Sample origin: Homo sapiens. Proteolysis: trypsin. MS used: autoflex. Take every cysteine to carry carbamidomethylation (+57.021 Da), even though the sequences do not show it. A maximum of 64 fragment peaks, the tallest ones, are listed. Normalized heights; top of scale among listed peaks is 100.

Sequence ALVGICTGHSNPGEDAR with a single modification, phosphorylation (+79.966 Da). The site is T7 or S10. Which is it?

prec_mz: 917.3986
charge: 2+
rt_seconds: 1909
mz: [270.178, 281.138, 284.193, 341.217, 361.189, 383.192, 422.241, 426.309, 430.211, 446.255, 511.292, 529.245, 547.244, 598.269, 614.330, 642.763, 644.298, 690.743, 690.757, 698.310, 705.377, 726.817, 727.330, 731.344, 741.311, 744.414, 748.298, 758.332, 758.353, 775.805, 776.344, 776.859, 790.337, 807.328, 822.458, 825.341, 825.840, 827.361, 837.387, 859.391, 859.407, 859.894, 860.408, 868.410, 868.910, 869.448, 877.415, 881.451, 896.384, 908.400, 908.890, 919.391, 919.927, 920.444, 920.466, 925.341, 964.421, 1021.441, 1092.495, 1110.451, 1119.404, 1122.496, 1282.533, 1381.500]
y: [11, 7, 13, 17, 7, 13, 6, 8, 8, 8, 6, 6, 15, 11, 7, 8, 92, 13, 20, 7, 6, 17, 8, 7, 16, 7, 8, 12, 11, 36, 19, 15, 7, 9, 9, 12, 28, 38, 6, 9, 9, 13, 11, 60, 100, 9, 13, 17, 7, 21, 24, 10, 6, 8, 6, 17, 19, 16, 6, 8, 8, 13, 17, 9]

The ions y(8) at 925.341 and y(10) at 1119.404 fit S10 and not T7. The modification sits at S10, so the peptide is ALVGICTGHS(ph)NPGEDAR.

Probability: 99%
Assigned peaks: 270.178 (int(LVG)), 284.193 (b(3)), 341.217 (b(4)), 361.189 (y(3)), 430.211 (int(VGIC)), 529.245 (y(5)-H2O), 547.244 (y(5)), 614.330 (b(6)), 644.298 (y(6)), 690.757 (y(12)^2), 698.310 (y(13)-H3PO4^2), 726.817 (y(14)-H3PO4^2), 741.311 (y(7)-NH3), 758.353 (y(7)), 775.805 (y(14)^2), 776.344 (y(15)-H3PO4^2), 825.341 (y(15)^2), 827.361 (y(8)-H3PO4), 868.410 (p-H3PO4^2), 868.910 (p-H3PO4^2+i), 908.400 (p-H2O^2), 908.890 (p-NH3^2), 925.341 (y(8)), 964.421 (y(9)-H3PO4), 1021.441 (y(10)-H3PO4), 1119.404 (y(10)), 1122.496 (y(11)-H3PO4), 1282.533 (y(12)-H3PO4)